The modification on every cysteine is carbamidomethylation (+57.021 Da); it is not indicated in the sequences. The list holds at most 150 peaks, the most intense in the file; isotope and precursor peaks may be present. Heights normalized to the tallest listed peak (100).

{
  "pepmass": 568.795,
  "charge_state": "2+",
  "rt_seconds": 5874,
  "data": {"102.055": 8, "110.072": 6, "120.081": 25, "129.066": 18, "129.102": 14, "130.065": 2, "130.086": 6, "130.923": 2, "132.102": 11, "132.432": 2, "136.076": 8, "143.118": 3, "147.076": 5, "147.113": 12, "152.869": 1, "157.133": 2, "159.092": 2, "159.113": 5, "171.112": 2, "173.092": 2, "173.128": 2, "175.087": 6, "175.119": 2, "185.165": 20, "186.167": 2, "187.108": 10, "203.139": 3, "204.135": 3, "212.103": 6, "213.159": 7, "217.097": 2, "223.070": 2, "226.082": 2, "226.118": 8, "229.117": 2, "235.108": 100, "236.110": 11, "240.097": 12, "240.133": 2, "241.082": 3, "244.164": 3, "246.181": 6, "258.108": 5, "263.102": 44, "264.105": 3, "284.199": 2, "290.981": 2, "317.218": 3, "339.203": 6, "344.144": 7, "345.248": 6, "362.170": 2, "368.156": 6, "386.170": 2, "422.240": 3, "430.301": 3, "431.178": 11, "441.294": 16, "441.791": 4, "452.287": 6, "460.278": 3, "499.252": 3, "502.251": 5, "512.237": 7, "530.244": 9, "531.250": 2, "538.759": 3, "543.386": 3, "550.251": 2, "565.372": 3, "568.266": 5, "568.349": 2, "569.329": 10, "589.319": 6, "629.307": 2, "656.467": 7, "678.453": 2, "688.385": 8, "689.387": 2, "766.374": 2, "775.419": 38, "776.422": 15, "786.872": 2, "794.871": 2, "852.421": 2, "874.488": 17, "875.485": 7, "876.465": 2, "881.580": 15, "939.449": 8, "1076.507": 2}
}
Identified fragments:
* 147.113 = y1 +K
* 246.181 = y2 +V
* 345.248 = y3 +V
* 460.278 = y4 +D
* 589.319 = y5 +E
* 688.385 = y6 +V
* 775.419 = y7 +S
* 874.488 = y8 +V
* 263.102 = b2 +DF
* 362.170 = b3 +V
* 129.102 = y1-H2O
* 130.086 = y1-NH3
* 235.108 = a2
* 159.113 = internal VS-CO
* 187.108 = internal VS
* 229.117 = internal VE
* 344.144 = internal VED
* 431.178 = internal SVED
* 102.055 = immonium E
* 120.081 = immonium F
* 236.110 = a2 13C
* 264.105 = b2 13C
* 689.387 = y6 13C
* 776.422 = y7 13C
* 875.485 = y8 13C
Interpretation: DFVSVEDVVK (confidence 99%)
Mods: none; Explained intensity: 55%; Backbone bonds with an ion: 8 of 9; Observed mass: 1135.575 Da; Residues the ladder does not order: D1-F2

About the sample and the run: Digest: trypsin. The instrument in this experiment was Q Exactive HF; ions were fragmented by HCD.